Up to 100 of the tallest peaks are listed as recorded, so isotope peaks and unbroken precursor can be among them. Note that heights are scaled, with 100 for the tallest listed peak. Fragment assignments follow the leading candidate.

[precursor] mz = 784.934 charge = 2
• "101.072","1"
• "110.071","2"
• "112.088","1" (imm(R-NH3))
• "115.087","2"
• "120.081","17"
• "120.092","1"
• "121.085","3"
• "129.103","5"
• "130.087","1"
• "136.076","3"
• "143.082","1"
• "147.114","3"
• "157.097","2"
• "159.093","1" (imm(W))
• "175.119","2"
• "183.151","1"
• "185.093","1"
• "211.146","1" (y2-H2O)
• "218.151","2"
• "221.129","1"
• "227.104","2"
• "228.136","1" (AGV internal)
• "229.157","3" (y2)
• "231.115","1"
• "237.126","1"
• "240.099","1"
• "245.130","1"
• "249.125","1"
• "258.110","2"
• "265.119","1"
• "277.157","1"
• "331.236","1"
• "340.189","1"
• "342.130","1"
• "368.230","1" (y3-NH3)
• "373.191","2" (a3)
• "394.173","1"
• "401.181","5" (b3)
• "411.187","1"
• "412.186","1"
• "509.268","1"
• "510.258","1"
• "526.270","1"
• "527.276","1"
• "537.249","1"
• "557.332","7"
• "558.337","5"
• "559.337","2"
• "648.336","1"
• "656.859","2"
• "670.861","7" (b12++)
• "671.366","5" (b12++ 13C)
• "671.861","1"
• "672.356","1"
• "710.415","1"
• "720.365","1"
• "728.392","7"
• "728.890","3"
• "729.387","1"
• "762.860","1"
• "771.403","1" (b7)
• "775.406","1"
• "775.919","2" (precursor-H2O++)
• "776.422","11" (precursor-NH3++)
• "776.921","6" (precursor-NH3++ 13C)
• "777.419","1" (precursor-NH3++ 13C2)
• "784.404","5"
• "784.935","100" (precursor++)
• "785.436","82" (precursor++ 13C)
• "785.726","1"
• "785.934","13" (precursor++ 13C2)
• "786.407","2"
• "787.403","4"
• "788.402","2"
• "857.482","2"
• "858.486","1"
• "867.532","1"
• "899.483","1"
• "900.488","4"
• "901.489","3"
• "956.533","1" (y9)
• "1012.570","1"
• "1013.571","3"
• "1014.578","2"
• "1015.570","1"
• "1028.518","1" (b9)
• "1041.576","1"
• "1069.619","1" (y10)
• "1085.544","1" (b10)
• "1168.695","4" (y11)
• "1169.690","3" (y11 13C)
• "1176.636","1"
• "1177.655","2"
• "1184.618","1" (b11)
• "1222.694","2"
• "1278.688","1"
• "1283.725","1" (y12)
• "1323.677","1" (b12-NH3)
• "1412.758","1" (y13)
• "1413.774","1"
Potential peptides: {"REDVLSAWAGVRPL": 0.99}
Modified residues: none
Monoisotopic mass: 1567.8471 Da
Matched intensity: 63%
Cleavages seen: 10 of 13
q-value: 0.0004
Species: Saccharomyces cerevisiae
Observed mass: 1567.853 Da
Termini: one end was not made by the enzyme
Stretches of unproven order: S6-A7, W8-A9, P13-L14

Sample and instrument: Biological source: Saccharomyces cerevisiae. Sample details: material: mitochondria; genotype: fmp40 deletion; method: Orbitrap Exploris 480, DDA positive mode. The digesting enzyme was trypsin. Fragment ions were generated by HCD.